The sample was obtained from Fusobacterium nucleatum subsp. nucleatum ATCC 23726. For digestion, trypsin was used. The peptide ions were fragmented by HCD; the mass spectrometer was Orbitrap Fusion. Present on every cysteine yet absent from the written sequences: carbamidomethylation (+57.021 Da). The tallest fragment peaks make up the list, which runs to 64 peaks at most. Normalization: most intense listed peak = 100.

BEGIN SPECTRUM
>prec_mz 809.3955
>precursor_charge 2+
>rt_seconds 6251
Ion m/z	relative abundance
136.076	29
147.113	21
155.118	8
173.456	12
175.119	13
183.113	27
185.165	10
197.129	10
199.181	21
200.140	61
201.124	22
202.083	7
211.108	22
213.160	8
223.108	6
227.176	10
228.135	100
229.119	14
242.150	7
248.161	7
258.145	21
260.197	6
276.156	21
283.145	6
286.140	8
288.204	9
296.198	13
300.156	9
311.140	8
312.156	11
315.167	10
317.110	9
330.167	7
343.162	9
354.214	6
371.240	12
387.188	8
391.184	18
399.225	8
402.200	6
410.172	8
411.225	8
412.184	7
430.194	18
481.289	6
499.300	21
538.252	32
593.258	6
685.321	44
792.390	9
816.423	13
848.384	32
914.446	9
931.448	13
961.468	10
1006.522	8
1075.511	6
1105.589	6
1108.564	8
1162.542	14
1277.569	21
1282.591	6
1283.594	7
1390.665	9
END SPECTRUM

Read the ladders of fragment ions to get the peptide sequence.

Taking the precursor at m/z 809.3955 with its charge of 2+, we get a neutral mass of 1616.776 Da.

y series, C-terminal end first, starting from the mass of water plus a proton (19.018):
y1 147.113: +128.095 = K
y2 276.156: +129.043 = E
y3 391.184: +115.028 = D
y4 538.252: +147.068 = F
y5 685.321: +147.069 = F
y6 848.384: +163.063 = Y
y7 961.468: +113.084 = L/I
y8 1075.511: +114.043 = N
y9 1162.542: +87.031 = S
y10 1277.569: +115.027 = D
y11 1390.665: +113.096 = L/I
Interval from the last y ion to the full peptide (MH+): 227.12 = a gap consistent with A + R, or L/I + N, or Q + V

Sequence with mass gaps: [227.12]LDSNLYFFDEK. Leu and Ile weigh the same, so both are written L.

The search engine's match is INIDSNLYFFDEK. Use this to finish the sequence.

IN weighs 227.127, for the gap of 227.12.
Peptide mass: 1616.772 Da (calculated).

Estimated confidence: very high, 99%
Matched peaks: 228.135 = b2, 200.140 = a2, 685.321 = y5, 538.252 = y4, 848.384 = y6, 136.076 = imm. Y, 211.108 = b2-NH3, 201.124 = int ID-CO, 258.145 = y2-H2O, 147.113 = y1, 276.156 = y2, 1277.569 = y10, 391.184 = y3, 430.194 = int NIDS, 1162.542 = y9, 229.119 = int ID, 961.468 = y7, 315.167 = int SNL, 317.110 = int DSN, 343.162 = int NID, 1390.665 = y11, 410.172 = int FFD, 311.140 = int YF, 202.083 = int SN, 283.145 = int YF-CO, 1075.511 = y8
Probable second peptide in the scan: LIDGETGIDLITSYDTTDQPVR (3+, m/z 808.07): 175.119 = y1, 227.176 = b2, 371.240 = y3, 399.225 = b4, 499.300 = y4, 816.423 = y7, 914.446 = b9, 931.448 = y8, 1282.591 = y11